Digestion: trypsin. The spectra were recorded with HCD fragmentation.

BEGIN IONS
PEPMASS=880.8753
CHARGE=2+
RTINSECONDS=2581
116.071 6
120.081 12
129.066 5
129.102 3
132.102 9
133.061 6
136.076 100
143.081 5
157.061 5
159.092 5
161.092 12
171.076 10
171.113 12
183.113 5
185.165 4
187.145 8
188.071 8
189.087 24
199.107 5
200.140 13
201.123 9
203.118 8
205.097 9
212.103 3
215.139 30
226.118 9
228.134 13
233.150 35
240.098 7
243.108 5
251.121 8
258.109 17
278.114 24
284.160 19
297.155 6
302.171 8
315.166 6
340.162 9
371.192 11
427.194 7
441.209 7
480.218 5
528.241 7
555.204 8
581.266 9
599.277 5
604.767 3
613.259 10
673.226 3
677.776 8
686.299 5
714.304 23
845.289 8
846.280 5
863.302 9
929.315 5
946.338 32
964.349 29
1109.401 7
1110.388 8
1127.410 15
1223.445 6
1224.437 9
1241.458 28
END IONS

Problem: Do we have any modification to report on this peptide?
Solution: Yes, it has methylthio (MMTS) blocking on C8.

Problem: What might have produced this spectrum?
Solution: TPQNSADC[Methylthio]TYNLSSTL
P(correct): 98%

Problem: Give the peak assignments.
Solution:
136.076	immonium Y
233.150	y2
946.338	b9-H2O
215.139	y2-H2O
964.349	b9
1241.458	b11
278.114	internal YN
189.087	internal ST
714.304	b7
1127.410	b10
228.134	internal NL
200.140	internal NL-CO
171.113	a2
161.092	internal ST-CO
613.259	internal PQNSAD
171.076	internal ST-H2O
1224.437	b11-NH3
226.118	internal PQ
863.302	b8
201.123	internal LS
340.162	internal PQN
581.266	b6-H2O
132.102	y1
845.289	b8-H2O
302.171	y3-H2O
1110.388	b10-NH3
528.241	b5
441.209	b4
1109.401	b10-H2O
427.194	internal PQNS
315.166	internal NLS
1223.445	b11-H2O
297.155	internal NLS-H2O
846.280	b8-NH3
599.277	b6
183.113	internal LS-H2O
199.107	b2
243.108	internal QN

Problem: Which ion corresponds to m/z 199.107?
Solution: That peak, m/z 199.107, is b2: the first 2 residues (TP), charge 1+.

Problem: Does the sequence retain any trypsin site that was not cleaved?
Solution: Missed cleavages: none.